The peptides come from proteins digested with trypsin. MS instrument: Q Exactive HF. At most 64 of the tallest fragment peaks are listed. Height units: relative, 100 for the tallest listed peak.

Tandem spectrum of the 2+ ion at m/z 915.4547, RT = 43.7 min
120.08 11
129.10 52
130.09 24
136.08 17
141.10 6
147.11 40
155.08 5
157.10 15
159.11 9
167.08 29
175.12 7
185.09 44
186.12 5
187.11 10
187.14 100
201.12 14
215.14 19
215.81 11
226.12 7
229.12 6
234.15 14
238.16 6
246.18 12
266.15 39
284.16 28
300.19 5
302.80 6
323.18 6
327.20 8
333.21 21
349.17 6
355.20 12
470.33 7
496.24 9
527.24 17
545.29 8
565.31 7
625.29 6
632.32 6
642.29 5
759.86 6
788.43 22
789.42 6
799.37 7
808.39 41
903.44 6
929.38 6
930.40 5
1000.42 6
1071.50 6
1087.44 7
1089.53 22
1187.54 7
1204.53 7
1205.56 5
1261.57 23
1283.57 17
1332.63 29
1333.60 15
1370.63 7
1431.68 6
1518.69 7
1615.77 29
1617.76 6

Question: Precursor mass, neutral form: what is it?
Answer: With 1.00728 as the proton mass, (m/z − 1.00728) × 2 = 1828.895 Da.

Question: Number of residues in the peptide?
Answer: The peptide is 17 residues long.

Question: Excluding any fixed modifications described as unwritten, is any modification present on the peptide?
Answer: No modifications to list.

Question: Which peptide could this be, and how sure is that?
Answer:
1. TIPSVAGDWDRSPDSVK, probability 99%

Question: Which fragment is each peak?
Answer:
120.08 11 ?
129.10 52 y1-18
130.09 24 y1-17
136.08 17 ?
141.10 6 ?
147.11 40 y1
155.08 5 ?
157.10 15 int PS-28
159.11 9 int SV-28
167.08 29 int PS-18
175.12 7 ?
185.09 44 int PS
186.12 5 ?
187.11 10 int SV
187.14 100 a2
201.12 14 ?
215.14 19 b2
215.81 11 ?
226.12 7 ?
229.12 6 ?
234.15 14 ?
238.16 6 ?
246.18 12 y2
266.15 39 int PSV-18
284.16 28 int PSV
300.19 5 ?
302.80 6 ?
323.18 6 ?
327.20 8 ?
333.21 21 y3
349.17 6 ?
355.20 12 int PSVA
470.33 7 ?
496.24 9 ?
527.24 17 int PSVAGD
545.29 8 y5
565.31 7 ?
625.29 6 ?
632.32 6 y6
642.29 5 ?
759.86 6 y14^2
788.43 22 y7
789.42 6 ?
799.37 7 y15-18^2
808.39 41 y15^2
903.44 6 ?
929.38 6 ?
930.40 5 ?
1000.42 6 ?
1071.50 6 ?
1087.44 7 ?
1089.53 22 y9
1187.54 7 y10-17
1204.53 7 ?
1205.56 5 ?
1261.57 23 y11
1283.57 17 ?
1332.63 29 y12
1333.60 15 ?
1370.63 7 ?
1431.68 6 y13
1518.69 7 ?
1615.77 29 y15
1617.76 6 ?

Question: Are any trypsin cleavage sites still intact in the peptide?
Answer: The sequence shows 1: after R11.

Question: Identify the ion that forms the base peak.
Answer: The peak at m/z 187.14 is the ion a2, which here means the first 2 residues (TI), charge 1+, minus CO.

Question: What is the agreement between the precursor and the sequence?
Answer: The m/z calculates to 915.4550, so the error is -0.4 ppm.